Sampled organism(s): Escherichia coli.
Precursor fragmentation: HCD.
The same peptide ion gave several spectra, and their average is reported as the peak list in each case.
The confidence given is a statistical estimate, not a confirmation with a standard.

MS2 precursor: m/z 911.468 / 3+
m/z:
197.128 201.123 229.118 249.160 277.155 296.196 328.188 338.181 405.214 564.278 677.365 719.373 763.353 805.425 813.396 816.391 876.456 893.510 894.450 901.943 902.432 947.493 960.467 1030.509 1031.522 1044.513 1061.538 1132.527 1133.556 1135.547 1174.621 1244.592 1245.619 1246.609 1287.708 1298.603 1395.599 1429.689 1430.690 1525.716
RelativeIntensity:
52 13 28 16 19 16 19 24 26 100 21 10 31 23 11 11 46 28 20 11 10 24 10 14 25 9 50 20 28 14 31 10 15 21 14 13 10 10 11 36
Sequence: LYQPQDATTNPSLI[Oxidation]LNAAQIPEYR 0.99
Explained intensity: 52%; Source protein: Transaldolase B (talB, P0A870); Position in protein: 26-49; Residues the ladder does not order: L1-Y2, P4-A7, T8-N10, P11-L13, P21-E22, Y23-R24
Matched peaks:
ion	m/z
y4	564.28
y9	1061.54
y7	876.46
y10	1174.62
b3	405.21
y8	947.49
y2	338.18
y6	805.43
y5	677.37
b10	1132.53
b2	277.16
a2	249.16
int SL	201.12
b12-H2O	1298.60
b7	816.39
b13 M+1	1430.69
b13	1429.69
y9-NH3	1044.51